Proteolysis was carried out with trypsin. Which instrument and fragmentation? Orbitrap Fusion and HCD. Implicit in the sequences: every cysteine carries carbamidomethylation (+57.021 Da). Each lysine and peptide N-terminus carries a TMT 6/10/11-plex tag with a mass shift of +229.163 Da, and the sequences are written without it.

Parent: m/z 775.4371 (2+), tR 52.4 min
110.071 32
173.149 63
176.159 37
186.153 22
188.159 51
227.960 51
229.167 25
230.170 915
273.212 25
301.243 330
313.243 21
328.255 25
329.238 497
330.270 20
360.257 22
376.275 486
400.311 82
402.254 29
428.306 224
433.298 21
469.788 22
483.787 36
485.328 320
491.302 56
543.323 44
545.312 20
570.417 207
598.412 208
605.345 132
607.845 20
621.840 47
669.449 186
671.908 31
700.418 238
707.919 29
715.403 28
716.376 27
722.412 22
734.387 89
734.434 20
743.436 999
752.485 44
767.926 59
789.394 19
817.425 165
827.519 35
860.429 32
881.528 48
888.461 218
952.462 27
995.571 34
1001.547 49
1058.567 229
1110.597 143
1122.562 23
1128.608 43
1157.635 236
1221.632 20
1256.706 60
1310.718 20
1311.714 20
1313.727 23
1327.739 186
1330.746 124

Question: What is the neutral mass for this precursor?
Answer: 1548.860 Da, the result of (m/z minus 1.00728) times 2.

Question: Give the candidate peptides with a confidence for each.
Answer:
1) VVGIAM(ox)ENDK, 99%

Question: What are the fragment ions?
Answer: cleaved tag (230.170), a1 (301.243), b1 (329.238), y1 (376.275), a2 (400.311), b2 (428.306), b3 (485.328), y2 (491.302), a4 (570.417), b4 (598.412), y3 (605.345), b5 (669.449), y4-H2O (716.376), y4 (734.387), p-CH4SO²⁺ (743.436), b6-CH4SO (752.485), y5-CH4SO (817.425), b7-CH4SO (881.528), y6-CH4SO (888.461), y6 (952.462), b8-CH4SO (995.571), y7-CH4SO (1001.547), y8-CH4SO (1058.567), b9-CH4SO (1110.597), y8 (1122.562), y9-CH4SO (1157.635), y9 (1221.632)

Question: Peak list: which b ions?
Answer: b1, b2, b3, b4 and b5.

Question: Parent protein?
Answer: Spectrin beta chain (beta-Spec, Q00963), residues 289 to 298.